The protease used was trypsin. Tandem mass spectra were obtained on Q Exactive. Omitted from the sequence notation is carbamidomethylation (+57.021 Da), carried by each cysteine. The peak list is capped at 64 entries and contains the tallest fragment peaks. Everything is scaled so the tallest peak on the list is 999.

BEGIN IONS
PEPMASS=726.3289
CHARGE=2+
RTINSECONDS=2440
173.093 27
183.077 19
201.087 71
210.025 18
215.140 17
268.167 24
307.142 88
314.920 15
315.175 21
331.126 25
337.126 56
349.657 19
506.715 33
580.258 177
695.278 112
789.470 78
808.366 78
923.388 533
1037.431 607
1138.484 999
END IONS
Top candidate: EAITNDLDCLCK
Probability correct: 0.99
Lower-ranked matches: none found
Modified residues: only the fixed ones
Calculated mass: 1450.6432 Da
Mass error: +0.0 ppm
Share of listed intensity explained: 91%
Bonds covered: 8 of 11
Measured neutral mass: 1450.643 Da
Fragment annotation: [(173.093, "a2"), (183.077, "b2-H2O"), (201.087, "b2"), (215.140, "internal-IT"), (307.142, "y2"), (331.126, "internal-TND"), (580.258, "y4"), (695.278, "y5"), (808.366, "y6"), (923.388, "y7"), (1037.431, "y8"), (1138.484, "y9")]